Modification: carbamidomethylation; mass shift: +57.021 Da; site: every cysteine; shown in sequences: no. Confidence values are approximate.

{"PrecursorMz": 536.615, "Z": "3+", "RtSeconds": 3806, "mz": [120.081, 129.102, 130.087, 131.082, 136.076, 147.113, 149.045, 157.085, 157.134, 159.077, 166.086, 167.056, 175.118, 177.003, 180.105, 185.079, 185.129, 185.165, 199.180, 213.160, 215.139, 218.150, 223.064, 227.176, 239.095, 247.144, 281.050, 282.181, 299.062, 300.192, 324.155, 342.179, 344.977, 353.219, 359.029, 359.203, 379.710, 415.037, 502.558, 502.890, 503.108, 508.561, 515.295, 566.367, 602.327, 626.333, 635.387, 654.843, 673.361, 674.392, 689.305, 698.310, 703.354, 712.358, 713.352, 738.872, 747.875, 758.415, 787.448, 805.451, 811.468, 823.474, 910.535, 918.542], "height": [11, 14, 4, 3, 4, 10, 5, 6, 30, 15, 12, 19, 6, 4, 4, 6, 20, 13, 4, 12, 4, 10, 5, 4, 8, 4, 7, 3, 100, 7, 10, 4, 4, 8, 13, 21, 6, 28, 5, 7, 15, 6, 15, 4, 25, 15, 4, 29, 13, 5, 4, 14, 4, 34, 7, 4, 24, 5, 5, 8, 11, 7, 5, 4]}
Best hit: IADGPDEVHLETIAK
How sure: 99%
Formula: C70H114N18O25 | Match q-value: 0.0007 | From protein: Acyl-CoA dehydrogenase family member 11 (WBGene00103767, A0A2A6CRI2) | Protein positions: 937-951 | Species: Pristionchus pacificus | Precursor neutral mass: 1606.823 Da
Labelled peaks:
y1-H2O+	129.10
y1-NH3+	130.09
y1+	147.11
a2+	157.13
b2+	185.13
y2+	218.15
y11++	626.33
y12++	654.84
y13-H2O++	703.35
y13++	712.36
y14-H2O++	738.87
y14++	747.88
y7+	811.47
y8+	910.54

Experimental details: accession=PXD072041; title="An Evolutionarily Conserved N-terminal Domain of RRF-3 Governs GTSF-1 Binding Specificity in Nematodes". Species listed for the study: Caenorhabditis briggsae and Pristionchus pacificus. Conditions of this sample: material: whole animals (gravid adults); genotype: wild type; treatment: IgG control (rabbit IgG); time: adult; extract: immunoprecipitation. The peptides come from proteins digested with trypsin. Spectra from Q Exactive Plus, fragmentation method HCD.